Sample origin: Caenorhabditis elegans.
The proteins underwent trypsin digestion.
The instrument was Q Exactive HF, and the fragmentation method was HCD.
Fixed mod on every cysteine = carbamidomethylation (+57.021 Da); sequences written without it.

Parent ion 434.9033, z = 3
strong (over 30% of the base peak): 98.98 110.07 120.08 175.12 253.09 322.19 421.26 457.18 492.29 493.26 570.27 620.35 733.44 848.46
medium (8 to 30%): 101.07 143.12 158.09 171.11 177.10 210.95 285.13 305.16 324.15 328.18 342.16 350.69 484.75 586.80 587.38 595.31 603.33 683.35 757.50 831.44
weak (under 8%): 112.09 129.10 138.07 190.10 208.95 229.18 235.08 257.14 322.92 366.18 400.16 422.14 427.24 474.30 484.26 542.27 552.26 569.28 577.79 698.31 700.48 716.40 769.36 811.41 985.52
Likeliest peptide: IGFHDLQAVFR 0.99
Chemical formula: C61H91N17O15 | Calculated monoisotopic mass: 1301.6881 Da | Precursor mass error: +0.0 ppm | Matched intensity: 80% | Bonds covered: 10 of 10 | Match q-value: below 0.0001 | Protein: Rho GTPase-activating protein syd-1 (syd-1, Q86NH1) | Organism: Caenorhabditis elegans | Measured neutral mass: 1301.688 Da
Peaks accounted for:
ion	m/z
imm(Q)	101.07
imm(H)	110.07
imm(R-NH3)	112.09
imm(F)	120.08
a2	143.12
y1-NH3	158.09
b2	171.11
y1	175.12
HD internal	253.09
FH-CO internal	257.14
FH internal	285.13
y2-NH3	305.16
y2	322.19
GFH internal	342.16
HDL internal	366.18
FHD internal	400.16
y3	421.26
GFHD internal	457.18
y8-H2O^2	484.26
y8-NH3^2	484.75
y4	492.29
y8^2	493.26
a5	542.27
b5-H2O	552.26
b5	570.27
y10-NH3^2	586.80
y10^2	595.31
y5-NH3	603.33
y5	620.35
b6	683.35
y6-NH3	716.40
y6	733.44
b7	811.41
y7-NH3	831.44
y7	848.46
y8	985.52